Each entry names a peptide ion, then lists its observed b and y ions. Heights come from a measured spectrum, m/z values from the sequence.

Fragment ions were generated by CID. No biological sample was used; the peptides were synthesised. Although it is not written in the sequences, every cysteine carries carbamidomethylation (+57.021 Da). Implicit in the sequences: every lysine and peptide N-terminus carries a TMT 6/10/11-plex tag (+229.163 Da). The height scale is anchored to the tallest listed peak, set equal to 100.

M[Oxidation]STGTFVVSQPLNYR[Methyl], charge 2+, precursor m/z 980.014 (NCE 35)
352.1979 = 7 <y2>
377.2056 = 13 <b1>
446.2378 = 2 <y7 2+>
464.2376 = 7 <b2>
466.2408 = 7 <y3>
545.3062 = 3 <y9 2+>
565.2853 = 11 <b3>
579.3250 = 4 <y4>
618.8404 = 3 <y10 2+>
622.3068 = 5 <b4>
669.3643 = 3 <y11 2+>
676.3777 = 100 <y5>
723.3544 = 12 <b5>
748.3988 = 3 <y13 2+>
791.9149 = 5 <y14 2+>
804.4363 = 25 <y6>
870.4229 = 34 <b6>
891.4683 = 100 <y7>
969.4913 = 30 <b7>
990.5367 = 73 <y8>
1068.5597 = 56 <b8>
1089.6051 = 48 <y9>
1155.5917 = 17 <b9>
1236.6736 = 44 <y10>
1283.6503 = 54 <b10>
1337.7212 = 17 <y11>
1394.7427 = 54 <y12>
1493.7871 = 6 <b12>
1495.7904 = 26 <y13>
1582.8224 = 42 <y14>
1607.8301 = 7 <b13>
1770.8934 = 11 <b14>

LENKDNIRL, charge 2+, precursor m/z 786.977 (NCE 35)
288.2030 = 2 <y2>
315.6821 = 3 <y5 2+>
343.2543 = 5 <b1>
401.2871 = 3 <y3>
472.2969 = 12 <b2>
515.3300 = 69 <y4>
529.8160 = 16 <b5 2+>
551.3325 = 16 <y7 2+>
586.3398 = 11 <b3>
615.8538 = 2 <y8 2+>
630.3569 = 5 <y5>
643.3795 = 9 <b7 2+>
721.4300 = 46 <b8 2+>
943.5977 = 5 <b4>
987.6149 = 4 <y6>
1058.6246 = 100 <b5>
1101.6577 = 14 <y7>
1172.6676 = 5 <b6>
1230.7003 = 10 <y8>
1285.7516 = 5 <b7>

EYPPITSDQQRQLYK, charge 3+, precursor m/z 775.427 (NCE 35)
359.2128 = 22 <b1>
376.2757 = 10 <y1>
468.7950 = 2 <y5 2+>
522.2761 = 31 <b2>
532.8243 = 2 <y6 2+>
539.3391 = 15 <y2>
596.8536 = 77 <y7 2+>
619.3289 = 5 <b3>
652.4232 = 9 <y3>
654.3671 = 3 <y8 2+>
697.8831 = 2 <y9 2+>
748.4069 = 8 <y10 2+>
780.4817 = 3 <y4>
804.9490 = 3 <y11 2+>
829.4657 = 12 <b5>
836.9282 = 3 <b12 2+>
853.4753 = 18 <y12 2+>
893.4703 = 13 <b13 2+>
902.0018 = 100 <y13 2+>
930.5134 = 5 <b6>
936.5828 = 1 <y5>
975.0020 = 9 <b14 2+>
983.5334 = 43 <y14 2+>
1017.5454 = 2 <b7>
1132.5724 = 27 <b8>
1192.7000 = 4 <y7>
1260.6310 = 2 <b9>
1388.6896 = 1 <b10>
1394.7589 = 1 <y9>
1495.8066 = 1 <y10>
1705.9435 = 1 <y12>

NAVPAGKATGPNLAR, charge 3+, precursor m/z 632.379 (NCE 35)
344.2131 = 12 <b1>
359.2401 = 1 <y3>
415.2502 = 30 <b2>
514.3187 = 44 <b3>
548.8476 = 11 <b7 2+>
570.3358 = 8 <y5>
578.8536 = 3 <y9 2+>
584.3661 = 16 <b8 2+>
607.3644 = 9 <y10 2+>
611.3714 = 7 <b4>
634.8900 = 4 <b9 2+>
642.8829 = 3 <y11 2+>
663.4007 = 14 <b10 2+>
682.4086 = 9 <b5>
691.4093 = 100 <y12 2+>
711.9271 = 3 <b11 2+>
728.4050 = 8 <y7>
739.4300 = 1 <b6>
740.9435 = 18 <y13 2+>
768.9485 = 24 <b12 2+>
776.4620 = 9 <y14 2+>
799.4421 = 8 <y8>
825.4906 = 16 <b13 2+>
861.0092 = 35 <b14 2+>
1381.8113 = 6 <y12>

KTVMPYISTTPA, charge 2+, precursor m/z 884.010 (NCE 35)
587.4281 = 2 <b1>
589.8540 = 13 <b6 2+>
646.3961 = 33 <b7 2+>
689.9120 = 17 <b8 2+>
740.4359 = 13 <b9 2+>
787.5442 = 3 <b3>
790.9598 = 100 <b10 2+>
839.4861 = 2 <b11 2+>
849.4352 = 2 <y8>
918.5847 = 15 <b4>
1178.7008 = 4 <b6>
1291.7848 = 7 <b7>
1378.8169 = 3 <b8>
1479.8645 = 2 <b9>
1580.9122 = 7 <b10>

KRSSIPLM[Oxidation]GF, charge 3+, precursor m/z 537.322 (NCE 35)
166.0863 = 2 <y1>
223.1077 = 5 <y2>
370.1431 = 2 <y3>
415.7843 = 1 <b3 2+>
459.3003 = 1 <b4 2+>
515.8423 = 100 <b5 2+>
564.3687 = 2 <b6 2+>
580.2800 = 4 <y5>
620.9107 = 29 <b7 2+>
693.3640 = 2 <y6>
694.4284 = 34 <b8 2+>
722.9391 = 12 <b9 2+>

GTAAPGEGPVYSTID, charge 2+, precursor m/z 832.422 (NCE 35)
388.2393 = 5 <b2>
435.2086 = 5 <y4>
459.2765 = 20 <b3>
530.3136 = 100 <b4>
598.2719 = 12 <y5>
684.3878 = 2 <b6>
794.3931 = 5 <y7>
813.4304 = 20 <b7>
851.4146 = 12 <y8>
870.4518 = 10 <b8>
1066.5730 = 25 <b10>
1134.5314 = 70 <y11>
1205.5685 = 8 <y12>
1229.6364 = 15 <b11>
1316.6685 = 5 <b12>
1417.7161 = 2 <b13>

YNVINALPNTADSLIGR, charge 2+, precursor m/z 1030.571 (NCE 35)
345.2245 = 1 <y3>
393.2336 = 12 <b1>
458.3085 = 2 <y4>
507.2765 = 30 <b2>
545.3406 = 68 <y5>
578.8196 = 22 <y11 2+>
606.3448 = 41 <b3>
660.3675 = 4 <y6>
719.4290 = 31 <b4>
731.4046 = 5 <y7>
832.4523 = 6 <y8>
833.4719 = 39 <b5>
834.4574 = 11 <y16 2+>
904.5090 = 67 <b6>
946.4952 = 5 <y9>
1017.5930 = 65 <b7>
1043.5480 = 100 <y10>
1156.6321 = 30 <y11>
1227.6692 = 21 <y12>
1228.6887 = 10 <b9>
1329.7365 = 1 <b10>
1341.7122 = 40 <y13>
1400.7736 = 2 <b11>
1454.7961 = 28 <y14>
1515.8004 = 26 <b12>
1553.8646 = 7 <y15>
1667.9075 = 10 <y16>
1715.9166 = 2 <b14>
1829.0006 = 2 <b15>
1886.0221 = 2 <b16>

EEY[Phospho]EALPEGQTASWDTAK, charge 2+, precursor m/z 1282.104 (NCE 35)
376.2757 = 8 <y1>
447.3128 = 3 <y2>
488.2554 = 5 <b2>
548.3605 = 17 <y3>
618.8247 = 2 <y9 2+>
663.3875 = 6 <y4>
711.8568 = 2 <y11 2+>
731.2850 = 5 <b3>
760.3831 = 1 <y12 2+>
849.4668 = 6 <y5>
852.4437 = 4 <y14 2+>
860.3276 = 16 <b4>
916.9650 = 3 <y15 2+>
931.3647 = 43 <b5>
936.4988 = 13 <y6>
1007.5359 = 9 <y7>
1038.4799 = 3 <y16 2+>
1044.4489 = 100 <b6>
1108.5836 = 11 <y8>
1141.5016 = 3 <b7>
1236.6422 = 19 <y9>
1270.5442 = 3 <b8>
1293.6637 = 10 <y10>
1327.5657 = 1 <b9>
1422.7063 = 2 <y11>
1455.6243 = 4 <b10>
1519.7590 = 79 <y12>
1556.6719 = 1 <b11>
1627.7090 = 2 <b12>
1632.8430 = 7 <y13>
1703.8801 = 5 <y14>
1832.9227 = 2 <y15>

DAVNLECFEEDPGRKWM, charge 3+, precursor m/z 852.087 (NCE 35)
345.1971 = 6 <b1>
416.2343 = 2 <b2>
425.2520 = 1 <y4 2+>
502.2891 = 100 <y6 2+>
515.3027 = 3 <b3>
559.8026 = 1 <y7 2+>
624.3239 = 2 <y8 2+>
629.3456 = 4 <b4>
688.8452 = 2 <y9 2+>
693.3955 = 4 <y3>
742.4297 = 5 <b5>
762.3793 = 2 <y10 2+>
842.3947 = 6 <y11 2+>
871.4723 = 7 <b6>
906.5181 = 2 <y5>
931.4330 = 2 <b14 2+>
963.4580 = 2 <y13 2+>
1003.5709 = 15 <y6>
1020.4795 = 4 <y14 2+>
1031.5029 = 5 <b7>
1070.0137 = 2 <y15 2+>
1105.5322 = 10 <y16 2+>
1178.5713 = 2 <b8>
1307.6139 = 3 <b9>
1436.6565 = 2 <b10>
1551.6835 = 38 <b11>

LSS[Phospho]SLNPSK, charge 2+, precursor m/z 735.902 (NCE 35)
343.2543 = 20 <b1>
376.2757 = 23 <y1>
430.2863 = 12 <b2>
463.3078 = 5 <y2>
560.3605 = 100 <y3>
597.2847 = 2 <b3>
674.4034 = 32 <y4>
684.3167 = 1 <b4>
787.4875 = 11 <y5>
797.4008 = 12 <b5>
874.5195 = 47 <y6>
911.4437 = 55 <b6>
1041.5179 = 3 <y7>
1095.5284 = 1 <b8>
1128.5499 = 4 <y8>

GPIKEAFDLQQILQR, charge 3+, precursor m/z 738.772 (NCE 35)
287.1917 = 2 <b1>
303.1775 = 1 <y2>
416.2616 = 4 <y3>
427.7968 = 5 <b4 2+>
492.3181 = 14 <b5 2+>
497.3285 = 2 <b3>
527.8367 = 10 <b6 2+>
529.3456 = 3 <y4>
601.3709 = 6 <b7 2+>
657.4042 = 4 <y5>
658.8843 = 100 <b8 2+>
715.4264 = 11 <b9 2+>
779.4557 = 18 <b10 2+>
785.4628 = 5 <y6>
843.4850 = 32 <b11 2+>
859.4935 = 4 <y12 2+>
898.5469 = 37 <y7>
900.0270 = 28 <b12 2+>
916.0356 = 1 <y13 2+>
956.5690 = 9 <b13 2+>
964.5620 = 12 <y14 2+>
1013.5738 = 7 <y8>
1020.5983 = 9 <b14 2+>
1160.6422 = 8 <y9>
1231.6793 = 5 <y10>
1360.7219 = 2 <y11>

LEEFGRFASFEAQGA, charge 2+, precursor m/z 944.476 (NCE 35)
343.2543 = 5 <b1>
472.2969 = 12 <b2>
542.2645 = 1 <y10 2+>
554.8030 = 1 <b7 2+>
590.3217 = 3 <b8 2+>
601.3395 = 15 <b3>
633.8376 = 4 <b9 2+>
707.3718 = 8 <b10 2+>
709.3151 = 1 <y7>
748.4079 = 7 <b4>
771.8931 = 79 <b11 2+>
773.3521 = 2 <y14 2+>
780.3522 = 2 <y8>
805.4293 = 4 <b5>
807.4117 = 39 <b12 2+>
871.4410 = 100 <b13 2+>
899.9517 = 31 <b14 2+>
927.4207 = 3 <y9>
961.5305 = 4 <b6>
1083.5217 = 2 <y10>
1108.5989 = 3 <b7>
1140.5432 = 8 <y11>
1179.6360 = 9 <b8>
1266.6680 = 4 <b9>
1287.6117 = 16 <y12>
1413.7365 = 5 <b10>
1416.6543 = 10 <y13>
1542.7791 = 9 <b11>
1545.6969 = 11 <y14>
1613.8162 = 7 <b12>

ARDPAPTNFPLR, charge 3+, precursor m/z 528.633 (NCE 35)
175.1190 = 7 <y1>
229.1579 = 11 <b2 2+>
266.6657 = 1 <y4 2+>
286.6713 = 100 <b3 2+>
301.2073 = 3 <b1>
335.1977 = 3 <b4 2+>
370.7163 = 17 <b5 2+>
385.2558 = 7 <y3>
419.2426 = 2 <b6 2+>
422.7374 = 18 <y7 2+>
457.3084 = 2 <b2>
458.2560 = 1 <y8 2+>
469.7665 = 6 <b7 2+>
506.7823 = 10 <y9 2+>
532.3242 = 2 <y4>
564.2958 = 3 <y10 2+>
572.3354 = 6 <b3>
600.3221 = 39 <b9 2+>
642.3464 = 1 <y11 2+>
646.3671 = 14 <y5>
648.8485 = 17 <b10 2+>
705.3906 = 55 <b11 2+>
740.4252 = 5 <b5>
747.4148 = 4 <y6>
844.4676 = 20 <y7>
1012.5574 = 35 <y9>
1199.6371 = 1 <b9>